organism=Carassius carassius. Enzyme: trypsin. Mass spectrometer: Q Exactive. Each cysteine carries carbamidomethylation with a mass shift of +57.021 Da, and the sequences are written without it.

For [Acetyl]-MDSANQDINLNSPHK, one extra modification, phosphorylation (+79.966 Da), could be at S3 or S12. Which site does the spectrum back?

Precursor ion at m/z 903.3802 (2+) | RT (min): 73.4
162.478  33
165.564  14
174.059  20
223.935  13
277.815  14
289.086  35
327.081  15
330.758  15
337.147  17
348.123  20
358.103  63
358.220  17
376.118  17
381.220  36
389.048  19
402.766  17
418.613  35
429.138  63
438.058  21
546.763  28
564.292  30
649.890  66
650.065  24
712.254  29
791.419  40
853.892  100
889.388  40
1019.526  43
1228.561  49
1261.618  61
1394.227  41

The site is S12, that is, [Acetyl]-MDSANQDINLNS[Phospho]PHK. The fragment evidence, b3 at 376.118 and y7 at 889.388, agrees with S12 but not with S3.

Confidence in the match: 0.99
Fragment assignments: 174.059 b1; 289.086 b2; 348.123 a3; 358.103 b3-H2O; 376.118 b3; 381.220 y3; 564.292 y5-H3PO4; 791.419 y7-H3PO4; 889.388 y7; 1019.526 y9-H3PO4; 1261.618 y11-H3PO4